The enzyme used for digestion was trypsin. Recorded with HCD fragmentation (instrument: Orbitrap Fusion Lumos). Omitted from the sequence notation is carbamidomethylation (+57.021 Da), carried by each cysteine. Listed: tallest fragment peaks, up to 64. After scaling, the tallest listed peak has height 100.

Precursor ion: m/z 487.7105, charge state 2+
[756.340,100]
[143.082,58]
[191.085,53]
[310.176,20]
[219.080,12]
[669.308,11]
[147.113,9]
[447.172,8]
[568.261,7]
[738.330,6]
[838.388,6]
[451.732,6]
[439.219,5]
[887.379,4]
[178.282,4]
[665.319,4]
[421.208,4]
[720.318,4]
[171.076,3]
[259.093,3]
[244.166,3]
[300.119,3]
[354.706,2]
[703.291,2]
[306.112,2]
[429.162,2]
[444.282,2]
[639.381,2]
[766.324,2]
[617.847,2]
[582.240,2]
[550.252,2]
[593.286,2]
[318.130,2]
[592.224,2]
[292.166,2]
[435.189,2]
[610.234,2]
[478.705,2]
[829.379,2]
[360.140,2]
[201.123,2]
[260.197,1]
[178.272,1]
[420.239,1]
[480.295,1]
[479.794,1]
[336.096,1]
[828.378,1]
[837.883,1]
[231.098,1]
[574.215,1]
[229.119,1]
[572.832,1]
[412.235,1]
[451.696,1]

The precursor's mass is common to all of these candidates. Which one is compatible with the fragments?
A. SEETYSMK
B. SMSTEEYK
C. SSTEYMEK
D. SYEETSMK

It's B: SMSTEEYK.

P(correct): 0.99
Fragment assignments:
756.340  y6
191.085  a2
310.176  y2
219.080  b2
669.308  y5
147.113  y1
447.172  int(STEE)
568.261  y4
738.330  y6-H2O
439.219  y3
887.379  y7
421.208  y3-H2O
259.093  int(EE)
300.119  int(STE-H2O)
306.112  b3
550.252  y4-H2O
318.130  int(STE)
292.166  y2-H2O
435.189  y7-H2O^2
478.705  parent-H2O^2
360.140  int(TEE)
231.098  int(TE)